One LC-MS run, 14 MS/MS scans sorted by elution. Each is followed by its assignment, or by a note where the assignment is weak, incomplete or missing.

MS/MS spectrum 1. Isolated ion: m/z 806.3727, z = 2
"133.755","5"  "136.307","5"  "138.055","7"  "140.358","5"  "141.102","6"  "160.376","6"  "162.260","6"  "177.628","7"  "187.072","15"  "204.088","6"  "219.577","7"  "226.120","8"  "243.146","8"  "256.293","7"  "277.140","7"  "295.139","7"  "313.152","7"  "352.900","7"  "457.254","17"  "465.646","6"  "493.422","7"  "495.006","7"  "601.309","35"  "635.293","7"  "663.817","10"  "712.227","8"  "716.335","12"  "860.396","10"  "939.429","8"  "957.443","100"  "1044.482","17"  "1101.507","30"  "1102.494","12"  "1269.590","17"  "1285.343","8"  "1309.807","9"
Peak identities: 457.254 y4; 601.309 y6 +GS; 716.335 y7 +N[+0.9840]; 860.396 y9 +GS; 957.443 y10 +P; 1044.482 y11 +S; 1101.507 y12 +G; 1269.590 y14 +PA; 635.293 y14 2+; 663.817 y15 2+ +G; 187.072 b2 +GE; 939.429 y10-H2O; 226.120 int GPA; 313.152 int PAGS
Assignment: GEVGPAGSPGSN[+0.9840]GSPGQR - 0.99
Modified residues: deamidation on N12
Intensity explained: 66%
Bonds covered: 10 of 17
Taxon: Mus musculus

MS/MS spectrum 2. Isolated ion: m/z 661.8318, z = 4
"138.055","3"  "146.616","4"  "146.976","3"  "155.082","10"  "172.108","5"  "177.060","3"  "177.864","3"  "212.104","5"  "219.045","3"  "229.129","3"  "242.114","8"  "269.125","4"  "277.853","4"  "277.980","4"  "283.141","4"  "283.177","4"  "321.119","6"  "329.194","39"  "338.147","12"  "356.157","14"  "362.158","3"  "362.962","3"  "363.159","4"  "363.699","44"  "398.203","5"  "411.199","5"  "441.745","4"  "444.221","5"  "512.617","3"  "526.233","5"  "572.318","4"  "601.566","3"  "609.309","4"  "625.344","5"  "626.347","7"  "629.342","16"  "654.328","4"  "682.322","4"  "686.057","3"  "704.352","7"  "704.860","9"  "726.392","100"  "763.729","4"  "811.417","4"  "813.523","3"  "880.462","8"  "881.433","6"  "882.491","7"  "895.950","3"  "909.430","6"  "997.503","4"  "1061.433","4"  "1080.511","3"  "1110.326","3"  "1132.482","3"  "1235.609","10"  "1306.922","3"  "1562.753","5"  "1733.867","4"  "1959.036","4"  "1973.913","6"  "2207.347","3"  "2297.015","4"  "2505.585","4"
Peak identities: -
Assignment: none found

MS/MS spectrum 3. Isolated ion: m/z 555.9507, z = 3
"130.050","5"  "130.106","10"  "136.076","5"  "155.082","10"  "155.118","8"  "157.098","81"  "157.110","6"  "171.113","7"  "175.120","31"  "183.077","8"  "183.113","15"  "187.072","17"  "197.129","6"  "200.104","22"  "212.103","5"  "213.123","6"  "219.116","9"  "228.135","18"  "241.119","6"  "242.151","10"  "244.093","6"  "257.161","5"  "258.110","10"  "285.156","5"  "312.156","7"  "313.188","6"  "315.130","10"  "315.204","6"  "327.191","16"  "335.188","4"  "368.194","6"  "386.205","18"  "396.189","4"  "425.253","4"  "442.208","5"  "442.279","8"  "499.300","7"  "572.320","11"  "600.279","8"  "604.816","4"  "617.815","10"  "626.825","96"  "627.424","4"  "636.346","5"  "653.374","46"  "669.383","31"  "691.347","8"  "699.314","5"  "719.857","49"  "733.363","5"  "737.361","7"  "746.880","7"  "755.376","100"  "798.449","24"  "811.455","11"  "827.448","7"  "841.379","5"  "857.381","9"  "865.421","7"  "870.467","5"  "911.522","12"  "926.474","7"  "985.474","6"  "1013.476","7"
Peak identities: 175.120 y1 +R; 442.279 y4 +PGI; 499.300 y5 +G; 653.374 y7 +PG; 327.191 y7 2+; 926.474 y10 +DGT; 626.825 y13 2+ +P[+15.9949]GR; 691.347 y14 2+ +E; 719.857 y15 2+ +G; 755.376 y16 2+ +A; 157.098 b2 +GV; 228.135 b3 +A; 285.156 b4 +G; 1013.476 b11; 157.110 y1-H2O; 425.253 y4-NH3; 636.346 y7-NH3; 617.815 y13-H2O 2+; 396.189 b5-H2O; 737.361 b17-H2O 2+; 257.161 a4; 985.474 a11; 155.082 int PG; 171.113 int VA; 187.072 int GE; 212.103 int PGG; 258.110 int AGE; 442.208 int P[+15.9949]GRD; 600.279 int P[+15.9949]GRDGT
Assignment: GVAGEP[+15.9949]GRDGTPGGPGIR - 0.70

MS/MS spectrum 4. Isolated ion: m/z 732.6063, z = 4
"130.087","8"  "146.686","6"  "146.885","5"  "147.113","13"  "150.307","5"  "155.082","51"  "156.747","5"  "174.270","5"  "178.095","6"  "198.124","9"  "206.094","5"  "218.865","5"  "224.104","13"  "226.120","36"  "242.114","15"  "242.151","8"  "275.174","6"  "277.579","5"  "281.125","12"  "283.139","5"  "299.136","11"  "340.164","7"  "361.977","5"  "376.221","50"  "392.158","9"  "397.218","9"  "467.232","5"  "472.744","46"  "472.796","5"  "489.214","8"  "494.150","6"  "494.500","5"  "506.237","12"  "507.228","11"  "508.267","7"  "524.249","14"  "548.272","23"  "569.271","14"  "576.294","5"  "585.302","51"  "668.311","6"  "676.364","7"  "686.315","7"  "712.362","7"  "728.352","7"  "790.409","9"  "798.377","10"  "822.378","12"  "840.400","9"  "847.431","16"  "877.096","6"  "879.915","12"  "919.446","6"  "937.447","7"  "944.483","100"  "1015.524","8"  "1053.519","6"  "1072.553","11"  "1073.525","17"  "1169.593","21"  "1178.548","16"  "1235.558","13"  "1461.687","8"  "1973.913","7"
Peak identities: 147.113 y1 +K; 275.174 y3 +GA; 376.221 y4 +T; 548.272 y6 +GD; 676.364 y7 +K; 790.409 y8 +N; 847.431 y9 +G; 944.483 y10 +P; 472.744 y10 2+; 1015.524 y11 +A; 508.267 y11 2+; 1072.553 y12 +G; 1169.593 y13 +P; 585.302 y13 2+; 1053.519 y23 2+; 877.096 y29 3+; 155.082 b2 +GP; 242.114 b3 +S; 299.136 b4 +G; 524.249 b6 +PQ; 822.378 b10; 879.915 b20 2+; 130.087 y1-NH3; 576.294 y13-H2O 2+; 798.377 y18-H2O 2+; 1073.525 y24-NH3 2+; 224.104 b3-H2O; 281.125 b4-H2O; 506.237 b6-H2O; 507.228 b6-NH3; 728.352 precursor-NH3 4+; 198.124 int PQ-CO; 226.120 int PQ; 283.139 int GPQ; 340.164 int GPQG; 397.218 int PKGN; 569.271 int PGNKGD
Assignment: GPSGPQGPSGPP[+15.9949]GPKGNSGEPGAPGNKGDTGAK - 0.65

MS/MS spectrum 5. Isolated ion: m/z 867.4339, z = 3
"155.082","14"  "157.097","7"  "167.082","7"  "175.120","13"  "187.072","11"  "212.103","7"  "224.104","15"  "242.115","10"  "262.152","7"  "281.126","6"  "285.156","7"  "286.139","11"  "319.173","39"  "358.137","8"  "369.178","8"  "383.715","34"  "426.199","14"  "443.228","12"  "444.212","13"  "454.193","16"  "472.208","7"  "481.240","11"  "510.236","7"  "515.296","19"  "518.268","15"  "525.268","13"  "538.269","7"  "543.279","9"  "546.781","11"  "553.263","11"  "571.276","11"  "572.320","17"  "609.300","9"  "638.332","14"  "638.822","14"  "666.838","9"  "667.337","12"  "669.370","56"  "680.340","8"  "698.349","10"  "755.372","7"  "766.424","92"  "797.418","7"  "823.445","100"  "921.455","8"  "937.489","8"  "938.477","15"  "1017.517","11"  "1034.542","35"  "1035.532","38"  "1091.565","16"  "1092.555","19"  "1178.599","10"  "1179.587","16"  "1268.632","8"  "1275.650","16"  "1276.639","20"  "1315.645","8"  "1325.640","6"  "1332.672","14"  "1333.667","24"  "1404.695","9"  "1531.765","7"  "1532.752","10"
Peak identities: 175.120 y1 +R; 262.152 y2 +S; 319.173 y3 +G; 515.296 y5 +PV; 572.320 y6 +G; 669.370 y7 +P; 766.424 y8 +P; 383.715 y8 2+; 823.445 y9 +G; 937.489 y10 +N; 1034.542 y11 +P; 1091.565 y12 +G; 1178.599 y13 +S; 1275.650 y14 +P; 638.332 y14 2+; 1332.672 y15 +G; 666.838 y15 2+; 1531.765 y18 +GAA; 938.477 y22 2+; 187.072 b2 +GE; 472.208 b5 +N[+0.9840]GI; 571.276 b6 +V; 1325.640 b16; 1017.517 y11-NH3; 1315.645 y15-NH3; 454.193 b5-H2O; 553.263 b6-H2O; 444.212 a5; 543.279 a6; 155.082 int GP; 157.097 int VG; 212.103 int PN; 224.104 int GPS-H2O; 242.115 int GPS; 286.139 int N[+0.9840]GI; 510.236 int PSGPNG; 667.337 y15 2+ iso1
Assignment: GEN[+0.9840]GIVGPTGSVGAAGPSGPNGPPGPVGSR - 0.75

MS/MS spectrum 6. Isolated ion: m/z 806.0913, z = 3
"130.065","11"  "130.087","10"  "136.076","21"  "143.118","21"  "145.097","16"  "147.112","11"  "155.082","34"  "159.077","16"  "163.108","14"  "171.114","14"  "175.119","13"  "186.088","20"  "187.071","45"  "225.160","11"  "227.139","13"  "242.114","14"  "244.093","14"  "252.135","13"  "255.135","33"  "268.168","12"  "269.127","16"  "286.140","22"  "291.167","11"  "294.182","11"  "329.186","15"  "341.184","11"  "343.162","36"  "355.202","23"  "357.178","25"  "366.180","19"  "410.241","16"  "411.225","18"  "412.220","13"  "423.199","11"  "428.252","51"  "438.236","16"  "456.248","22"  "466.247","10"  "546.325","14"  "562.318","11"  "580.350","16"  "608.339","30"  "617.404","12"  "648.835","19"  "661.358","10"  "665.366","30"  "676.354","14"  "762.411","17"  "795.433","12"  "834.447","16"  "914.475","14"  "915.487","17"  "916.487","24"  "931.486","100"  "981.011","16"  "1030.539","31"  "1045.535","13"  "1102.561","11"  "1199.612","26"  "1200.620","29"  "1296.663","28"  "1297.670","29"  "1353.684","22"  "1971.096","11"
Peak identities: -
Assignment: not identified

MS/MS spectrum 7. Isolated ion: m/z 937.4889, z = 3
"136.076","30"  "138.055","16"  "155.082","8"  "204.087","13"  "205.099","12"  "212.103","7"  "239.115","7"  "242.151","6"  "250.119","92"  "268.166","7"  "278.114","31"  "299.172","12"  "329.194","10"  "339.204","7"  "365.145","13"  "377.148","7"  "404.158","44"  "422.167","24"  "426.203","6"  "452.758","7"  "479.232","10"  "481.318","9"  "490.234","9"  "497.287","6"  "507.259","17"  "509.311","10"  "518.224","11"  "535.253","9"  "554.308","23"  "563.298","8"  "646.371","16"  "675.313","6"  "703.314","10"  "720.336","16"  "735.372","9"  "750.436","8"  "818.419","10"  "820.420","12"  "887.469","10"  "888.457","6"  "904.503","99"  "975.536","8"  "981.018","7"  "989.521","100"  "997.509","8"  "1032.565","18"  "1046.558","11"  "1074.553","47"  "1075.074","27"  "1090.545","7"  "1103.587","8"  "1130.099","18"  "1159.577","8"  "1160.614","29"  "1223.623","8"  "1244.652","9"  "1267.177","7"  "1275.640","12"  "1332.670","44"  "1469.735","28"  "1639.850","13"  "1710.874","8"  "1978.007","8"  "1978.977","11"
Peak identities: 329.194 y3 +GPR; 497.287 y5 +PA; 554.308 y6 +G; 750.436 y8 +PV; 904.503 y10 +PG; 452.758 y10 2+; 975.536 y11 +A; 1032.565 y12 +G; 1160.614 y13 +Q; 1275.640 y14 +D; 1332.670 y15 +G; 1469.735 y16 +H; 735.372 y16 2+; 1639.850 y18 +GL; 820.420 y18 2+; 1710.874 y19 +A; 1978.007 y22 +PGL; 989.521 y22 2+; 1074.553 y24 2+ +GL; 1267.177 y28 2+; 278.114 b2 +[+57.0215]-GY; 365.145 b3 +S; 422.167 b4 +G; 535.253 b5 +L; 720.336 b7 +QG; 887.469 y10-NH3; 981.018 y22-NH3 2+; 1130.099 y25-NH3 2+; 404.158 b4-H2O; 703.314 b7-NH3; 250.119 a2; 507.259 a5; 155.082 int PG; 242.151 int LQ; 268.166 int GLP; 299.172 int GLQ; 339.204 int PGLA; 509.311 int PGLAGL; 136.076 Imm-Y
Assignment: [+57.0215]-GYSGLQGLPGLAGLHGDQGAPGPVGPAGPR - 0.65

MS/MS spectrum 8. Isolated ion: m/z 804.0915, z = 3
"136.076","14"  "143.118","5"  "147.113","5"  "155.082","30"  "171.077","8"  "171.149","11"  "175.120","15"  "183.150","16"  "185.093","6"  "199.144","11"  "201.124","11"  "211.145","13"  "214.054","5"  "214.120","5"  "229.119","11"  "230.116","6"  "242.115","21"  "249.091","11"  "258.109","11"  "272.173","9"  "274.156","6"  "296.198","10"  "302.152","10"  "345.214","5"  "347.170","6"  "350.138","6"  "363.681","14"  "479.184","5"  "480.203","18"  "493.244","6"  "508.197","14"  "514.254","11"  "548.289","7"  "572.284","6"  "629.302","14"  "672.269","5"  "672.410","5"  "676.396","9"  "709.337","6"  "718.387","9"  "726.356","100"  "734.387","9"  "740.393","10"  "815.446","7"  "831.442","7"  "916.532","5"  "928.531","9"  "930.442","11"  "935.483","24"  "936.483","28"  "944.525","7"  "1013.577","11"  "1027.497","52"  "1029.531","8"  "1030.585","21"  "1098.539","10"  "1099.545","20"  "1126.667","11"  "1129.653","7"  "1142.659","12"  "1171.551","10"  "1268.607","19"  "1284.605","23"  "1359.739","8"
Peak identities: 175.120 y1 +R; 347.170 y3 +GD; 572.284 y5 +PQ; 629.302 y6 +G; 726.356 y7 +P; 363.681 y7 2+; 930.442 y9 +GF; 1027.497 y10 +P; 514.254 y10 2+; 1171.551 y12 +GS; 1284.605 y13 +P[+15.9949]; 199.144 b2 +VV; 296.198 b3 +P; 1013.577 b12; 1126.667 b13 +L; 709.337 y7-NH3; 171.149 a2; 242.115 int GSP; 258.109 int P[+15.9949]GS; 302.152 int PGF
Assignment: VVPLPGPPGAAGLP[+15.9949]GSPGFPGPQGDR - 0.25; else VVPLP[+15.9949]GPPGAAGLPGSPGFPGPQGDR - 0.10; else VVPLPGPP[+15.9949]GAAGLPGSPGFPGPQGDR - 0.05
Positional isomers that this scan does not fully resolve.

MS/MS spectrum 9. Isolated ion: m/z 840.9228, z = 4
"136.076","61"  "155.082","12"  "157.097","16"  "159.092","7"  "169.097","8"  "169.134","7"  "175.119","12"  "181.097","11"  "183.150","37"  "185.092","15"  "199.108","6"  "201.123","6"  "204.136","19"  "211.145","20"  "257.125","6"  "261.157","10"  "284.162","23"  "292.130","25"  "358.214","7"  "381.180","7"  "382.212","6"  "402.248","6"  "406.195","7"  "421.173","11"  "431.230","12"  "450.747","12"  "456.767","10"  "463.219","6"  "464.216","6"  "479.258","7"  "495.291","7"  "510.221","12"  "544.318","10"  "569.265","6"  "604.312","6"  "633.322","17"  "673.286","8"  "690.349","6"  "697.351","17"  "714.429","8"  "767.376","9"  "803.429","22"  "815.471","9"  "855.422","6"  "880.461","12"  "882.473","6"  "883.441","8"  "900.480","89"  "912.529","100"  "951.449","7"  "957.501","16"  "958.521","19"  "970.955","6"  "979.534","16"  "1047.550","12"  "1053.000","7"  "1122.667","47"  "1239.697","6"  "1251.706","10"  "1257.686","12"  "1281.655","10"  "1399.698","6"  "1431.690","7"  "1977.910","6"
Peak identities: 204.136 y2 +GK; 406.195 y4 +SD; 633.322 y6 +NL; 803.429 y8 +GI; 900.480 y9 +P; 450.747 y9 2+; 1047.550 y10 +F; 1257.686 y12 +PL; 185.092 b2 +SP; 284.162 b3 +V; 431.230 b4 +F; 544.318 b5 +L; 951.449 b8 +YED; 1431.690 b12; 970.955 b17 2+; 882.473 y9-H2O; 157.097 a2; 358.214 int PLF; 381.180 int PGPE; 382.212 int PGIN; 495.291 int PGINL; 510.221 int PGPEE; 673.286 int PGPEEY; 136.076 Imm-Y
Assignment: SPVFLYEDHTGK[+57.0215]PGPEEYPLFPGINLSDGK - 0.25; else SPVFLYEDH[+57.0215]TGKPGPEEYPLFPGINLSDGK - 0.15
Positional isomers that this scan does not fully resolve.

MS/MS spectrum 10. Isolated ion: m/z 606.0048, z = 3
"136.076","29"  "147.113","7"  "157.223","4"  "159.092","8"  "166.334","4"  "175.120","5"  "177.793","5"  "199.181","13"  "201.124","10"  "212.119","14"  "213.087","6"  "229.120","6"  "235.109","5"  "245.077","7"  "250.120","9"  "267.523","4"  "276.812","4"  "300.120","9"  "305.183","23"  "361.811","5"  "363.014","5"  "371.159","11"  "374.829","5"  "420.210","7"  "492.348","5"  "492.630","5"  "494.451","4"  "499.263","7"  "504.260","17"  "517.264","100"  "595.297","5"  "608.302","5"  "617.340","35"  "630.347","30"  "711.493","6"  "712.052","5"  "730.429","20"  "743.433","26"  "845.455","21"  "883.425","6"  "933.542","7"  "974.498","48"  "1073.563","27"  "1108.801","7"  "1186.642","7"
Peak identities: 147.113 y1 +K; 305.183 y3 +SA; 420.210 y4 +D; 517.264 y5 +P; 630.347 y6 +I; 743.433 y7 +L; 504.260 b5; 617.340 b6 +L; 730.429 b7 +I; 845.455 b8 +D; 974.498 b9 +E; 1073.563 b10 +V; 1186.642 b11 +L; 201.124 y2-NH3; 213.087 int PD; 229.120 int ID; 245.077 int DE; 300.120 int PDS; 371.159 int PDSA
Assignment: N[-17.0265]GVIHLIDEVLIPDSAK - 0.70

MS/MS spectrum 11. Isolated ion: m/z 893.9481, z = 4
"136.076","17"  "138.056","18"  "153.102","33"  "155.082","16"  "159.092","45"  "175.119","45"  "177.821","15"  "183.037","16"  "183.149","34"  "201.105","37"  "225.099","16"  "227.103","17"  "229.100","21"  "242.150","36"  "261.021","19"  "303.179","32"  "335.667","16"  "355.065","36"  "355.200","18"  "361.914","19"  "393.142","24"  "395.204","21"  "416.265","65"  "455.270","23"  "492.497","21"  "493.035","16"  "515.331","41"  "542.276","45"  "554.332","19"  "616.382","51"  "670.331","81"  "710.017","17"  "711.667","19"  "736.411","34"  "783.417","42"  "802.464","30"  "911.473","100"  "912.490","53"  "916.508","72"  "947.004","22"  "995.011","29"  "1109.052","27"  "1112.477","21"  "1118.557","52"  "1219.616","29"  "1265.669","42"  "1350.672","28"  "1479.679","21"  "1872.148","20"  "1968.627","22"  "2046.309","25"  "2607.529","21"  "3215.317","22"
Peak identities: 175.119 y1 +R; 303.179 y2 +Q; 416.265 y3 +I; 515.331 y4 +V; 616.382 y5 +T; 802.464 y6 +W; 916.508 y8 +GG; 1118.557 y10 +SD; 1219.616 y11 +T; 1350.672 y12 +M; 1479.679 y13 +E; 225.099 b2 +HS; 395.204 b4 +GL; 542.276 b5 +F; 670.331 b6 +Q; 335.667 b6 2+; 783.417 b7 +I; 911.473 b8 +Q; 1265.669 b12; 242.150 int QI; 355.200 int PLGS; 455.270 int PPFL; 554.332 int PPFLV; 159.092 Imm-W
Assignment: HSGLFQIQPLGSPPFLVNC[+57.0215]EMTSDGGWTVIQR with an M+1 precursor - 0.98
Modified residues: carbamidomethylation on C19
Intensity explained: 58%
Bonds covered: 18 of 31
Taxon: Mus musculus

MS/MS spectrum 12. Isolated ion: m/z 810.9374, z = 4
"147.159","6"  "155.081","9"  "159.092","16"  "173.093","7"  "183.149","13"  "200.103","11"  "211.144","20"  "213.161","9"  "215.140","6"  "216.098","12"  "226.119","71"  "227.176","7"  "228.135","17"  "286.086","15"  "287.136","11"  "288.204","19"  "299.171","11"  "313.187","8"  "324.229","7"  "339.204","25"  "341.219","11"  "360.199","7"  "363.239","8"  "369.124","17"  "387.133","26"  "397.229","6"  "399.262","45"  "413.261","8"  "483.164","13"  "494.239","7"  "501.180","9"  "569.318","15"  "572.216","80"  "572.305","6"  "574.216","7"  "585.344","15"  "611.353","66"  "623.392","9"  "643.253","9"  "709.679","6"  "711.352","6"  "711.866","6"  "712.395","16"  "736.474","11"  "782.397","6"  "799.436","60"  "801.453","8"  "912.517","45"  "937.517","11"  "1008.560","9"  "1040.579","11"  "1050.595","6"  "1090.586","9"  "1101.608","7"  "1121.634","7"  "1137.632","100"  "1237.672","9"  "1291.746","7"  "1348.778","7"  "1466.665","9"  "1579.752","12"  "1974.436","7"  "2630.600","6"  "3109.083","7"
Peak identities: 288.204 y2 +IR; 611.353 y5 +PPE; 712.395 y6 +T; 799.436 y7 +S; 912.517 y8 +I; 1040.579 y9 +Q; 1137.632 y10 +P; 569.318 y10 2+; 286.086 b3 +C[+39.9949]AA; 387.133 b4 +T; 501.180 b5 +N; 572.216 b6 +A; 643.253 b7 +A; 1466.665 b15; 1579.752 b16 +L; 782.397 y7-NH3; 369.124 b4-H2O; 483.164 b5-H2O; 155.081 int AT-H2O; 173.093 int AT; 183.149 int LP-CO; 200.103 int QA; 211.144 int LP; 213.161 int VL; 216.098 int TN; 226.119 int PQ; 227.176 int LL; 228.135 int VQ; 287.136 int ATN; 299.171 int VQA; 313.187 int QAL; 339.204 int LPQ; 341.219 int LVQ
Assignment: C[+39.9949]AATNAAGTTQSHVLLLVQALPQISTPPEIR - 0.40

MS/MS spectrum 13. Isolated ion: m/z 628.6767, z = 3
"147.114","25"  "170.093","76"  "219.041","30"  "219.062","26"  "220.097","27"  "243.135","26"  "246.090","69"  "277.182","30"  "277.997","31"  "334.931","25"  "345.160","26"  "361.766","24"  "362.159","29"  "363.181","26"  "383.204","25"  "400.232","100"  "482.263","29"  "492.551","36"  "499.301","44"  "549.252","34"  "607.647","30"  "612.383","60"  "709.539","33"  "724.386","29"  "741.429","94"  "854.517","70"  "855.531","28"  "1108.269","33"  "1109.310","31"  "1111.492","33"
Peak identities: 400.232 y3 +PQR; 499.301 y4 +V; 612.383 y5 +L; 741.429 y6 +E; 854.517 y7 +L; 246.090 b2 +[+57.0215]-GM; 345.160 b3 +V; 549.252 b5 +FG; 383.204 y3-NH3; 243.135 int LE; 482.263 int PDGVL
Assignment: [+57.0215]-GMVFGIPDGVLELVPQR - 0.75

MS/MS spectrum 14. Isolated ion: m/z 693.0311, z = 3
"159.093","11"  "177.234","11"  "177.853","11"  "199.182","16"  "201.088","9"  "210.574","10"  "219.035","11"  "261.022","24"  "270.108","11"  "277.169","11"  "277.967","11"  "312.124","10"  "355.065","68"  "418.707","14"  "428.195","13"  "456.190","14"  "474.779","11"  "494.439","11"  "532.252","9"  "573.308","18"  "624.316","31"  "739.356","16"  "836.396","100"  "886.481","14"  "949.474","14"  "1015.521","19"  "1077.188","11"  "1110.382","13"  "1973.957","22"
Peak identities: 624.316 y5; 739.356 y6 +D; 836.396 y7 +P; 418.707 y7 2+; 949.474 y8 +I; 573.308 b4; 886.481 b7 +LEA; 1015.521 b8 +E; 199.182 a2; 201.088 int EA; 456.190 int PDGW; 159.093 Imm-W
Assignment: LIQW[+31.9898]LEAEIIPDGWFSK - 0.35

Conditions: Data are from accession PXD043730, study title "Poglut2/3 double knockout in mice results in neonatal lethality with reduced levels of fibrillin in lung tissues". The sample analysed here came from Mus musculus. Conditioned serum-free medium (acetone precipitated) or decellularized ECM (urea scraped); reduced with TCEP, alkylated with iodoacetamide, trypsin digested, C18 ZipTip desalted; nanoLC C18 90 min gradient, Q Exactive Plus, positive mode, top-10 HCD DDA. Proteolysis: trypsin. Spectra were acquired by HCD fragmentation.